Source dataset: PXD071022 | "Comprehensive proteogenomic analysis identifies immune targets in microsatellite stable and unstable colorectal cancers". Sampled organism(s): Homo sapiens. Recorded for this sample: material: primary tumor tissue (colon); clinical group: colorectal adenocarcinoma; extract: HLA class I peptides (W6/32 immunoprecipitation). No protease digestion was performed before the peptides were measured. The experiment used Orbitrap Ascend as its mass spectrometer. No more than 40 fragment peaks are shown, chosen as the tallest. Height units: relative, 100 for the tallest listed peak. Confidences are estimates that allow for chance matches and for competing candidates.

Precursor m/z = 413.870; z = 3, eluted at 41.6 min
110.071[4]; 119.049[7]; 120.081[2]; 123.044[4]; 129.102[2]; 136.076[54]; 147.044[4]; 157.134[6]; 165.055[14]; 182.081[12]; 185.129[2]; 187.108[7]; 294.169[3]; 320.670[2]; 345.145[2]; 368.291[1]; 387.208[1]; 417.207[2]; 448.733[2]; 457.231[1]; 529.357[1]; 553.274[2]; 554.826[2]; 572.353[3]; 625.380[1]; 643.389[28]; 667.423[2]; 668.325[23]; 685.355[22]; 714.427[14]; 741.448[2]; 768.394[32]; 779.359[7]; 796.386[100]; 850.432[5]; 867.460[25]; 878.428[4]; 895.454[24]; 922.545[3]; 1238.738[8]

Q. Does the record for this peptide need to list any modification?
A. No, there is none to report.

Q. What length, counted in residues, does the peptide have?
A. 9 amino acid residues.

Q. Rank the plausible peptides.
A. HRYPNQVYY
Estimated confidence: 0.99

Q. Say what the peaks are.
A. 796.386 [b6], 136.076 [Imm-Y], 768.394 [a6], 867.460 [a7], 895.454 [b7], 668.325 [b5], 182.081 [y1], 779.359 [b6-17], 878.428 [b7-17], 110.071 [Imm-H], 294.169 [b2], 345.145 [y2], 457.231 [b3]

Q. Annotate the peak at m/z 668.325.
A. The ion b5 accounts for m/z 668.325: the first 5 residues (HRYPN), charge 1+.

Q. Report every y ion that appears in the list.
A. y1 and y2.